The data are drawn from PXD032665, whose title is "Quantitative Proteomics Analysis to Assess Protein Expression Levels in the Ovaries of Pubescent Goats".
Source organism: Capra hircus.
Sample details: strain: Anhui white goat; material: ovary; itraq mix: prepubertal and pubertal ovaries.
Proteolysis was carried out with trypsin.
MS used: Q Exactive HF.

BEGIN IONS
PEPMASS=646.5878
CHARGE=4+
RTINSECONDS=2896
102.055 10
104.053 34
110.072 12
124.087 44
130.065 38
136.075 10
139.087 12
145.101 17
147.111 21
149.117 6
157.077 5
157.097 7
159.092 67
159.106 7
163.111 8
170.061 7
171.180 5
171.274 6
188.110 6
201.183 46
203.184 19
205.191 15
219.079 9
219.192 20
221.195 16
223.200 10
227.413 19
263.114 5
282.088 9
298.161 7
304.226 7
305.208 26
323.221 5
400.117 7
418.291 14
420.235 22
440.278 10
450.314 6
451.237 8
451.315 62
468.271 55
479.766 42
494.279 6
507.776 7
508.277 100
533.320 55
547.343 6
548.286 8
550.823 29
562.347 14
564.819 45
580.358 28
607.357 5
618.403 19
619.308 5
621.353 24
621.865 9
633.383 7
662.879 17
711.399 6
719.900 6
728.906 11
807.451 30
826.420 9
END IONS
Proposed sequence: [iTRAQ8plex]-YPIE[Methyl]HGIITNWDDMEK[iTRAQ8plex] (very low, 35%)
Measured neutral mass: 2582.322 Da
Annotated peaks:
451.315  y1
580.358  y2
711.399  y3
826.420  y4
468.271  b1
479.766  b5^2
508.277  b6^2
564.819  b7^2
621.353  b8^2
728.906  b10^2
562.347  y2-H2O
662.879  b9-H2O^2
719.900  b10-H2O^2
440.278  a1
102.055  immonium E
104.053  immonium M
110.072  immonium H
136.075  immonium Y
159.092  immonium W
305.208  tag ion